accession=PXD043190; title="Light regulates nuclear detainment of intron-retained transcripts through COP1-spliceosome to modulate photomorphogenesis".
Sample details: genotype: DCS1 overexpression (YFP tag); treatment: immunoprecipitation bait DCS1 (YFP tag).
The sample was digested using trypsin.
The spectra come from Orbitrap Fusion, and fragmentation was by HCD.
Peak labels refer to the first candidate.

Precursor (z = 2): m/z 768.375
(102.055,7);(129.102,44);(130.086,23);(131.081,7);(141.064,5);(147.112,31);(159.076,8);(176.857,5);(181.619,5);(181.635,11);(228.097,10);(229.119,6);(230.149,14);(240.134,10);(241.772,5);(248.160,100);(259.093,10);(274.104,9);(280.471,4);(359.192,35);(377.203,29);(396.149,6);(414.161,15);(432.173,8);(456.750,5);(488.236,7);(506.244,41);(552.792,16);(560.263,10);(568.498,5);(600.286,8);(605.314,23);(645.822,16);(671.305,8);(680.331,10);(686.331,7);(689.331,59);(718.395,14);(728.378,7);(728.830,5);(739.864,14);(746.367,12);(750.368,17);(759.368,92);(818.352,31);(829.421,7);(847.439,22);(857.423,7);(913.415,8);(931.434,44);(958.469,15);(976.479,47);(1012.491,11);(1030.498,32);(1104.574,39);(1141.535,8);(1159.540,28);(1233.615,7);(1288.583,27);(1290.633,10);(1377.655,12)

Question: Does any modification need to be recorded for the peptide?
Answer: No, there is none to report.

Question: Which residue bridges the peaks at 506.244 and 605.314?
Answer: The spacing of 99.070 matches valine (V), whose residue mass is 99.068.

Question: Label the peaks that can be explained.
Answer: 147.112 -> y1 +K | 248.160 -> y2 +T | 377.203 -> y3 +E | 506.244 -> y4 +E | 605.314 -> y5 +V | 718.395 -> y6 +I | 847.439 -> y7 +E | 976.479 -> y8 +E | 1104.574 -> y9 +K | 552.792 -> y9++ | 1233.615 -> y10 +E | 1290.633 -> y11 +G | 645.822 -> y11++ | 1377.655 -> y12 +S | 689.331 -> y12++ | 739.864 -> y13++ +T | 159.076 -> b2 +GT | 432.173 -> b5 +SGE | 560.263 -> b6 +K | 818.352 -> b8 +EE | 931.434 -> b9 +I | 1030.498 -> b10 +V | 1159.540 -> b11 +E | 1288.583 -> b12 +E | 129.102 -> y1-H2O | 130.086 -> y1-NH3 | 230.149 -> y2-H2O | 359.192 -> y3-H2O | 488.236 -> y4-H2O | 829.421 -> y7-H2O | 958.469 -> y8-H2O | 680.331 -> y12-H2O++ | 141.064 -> b2-H2O | 228.097 -> b3-H2O | 414.161 -> b5-H2O | 671.305 -> b7-H2O | 913.415 -> b9-H2O | 1012.491 -> b10-H2O | 1141.535 -> b11-H2O | 131.081 -> a2 | 759.368 -> p-H2O++ | 229.119 -> int VE | 259.093 -> int EE | 274.104 -> int SGE | 102.055 -> immonium E

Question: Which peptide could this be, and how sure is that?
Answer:
  GTSGEKEEIVEETK 99%

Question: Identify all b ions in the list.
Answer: b2, b5, b6, b8, b9, b10, b11 and b12.

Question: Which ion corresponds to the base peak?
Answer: At m/z 248.160: y2, corresponding to the last 2 residues (TK), charge 1+.

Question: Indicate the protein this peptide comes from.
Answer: Plasma membrane-associated cation-binding protein 1 (PCAP1, Q96262), residues 160 to 173; the same sequence is also encoded elsewhere (other genes: 3).

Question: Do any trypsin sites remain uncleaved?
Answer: Yes, 1: after K6.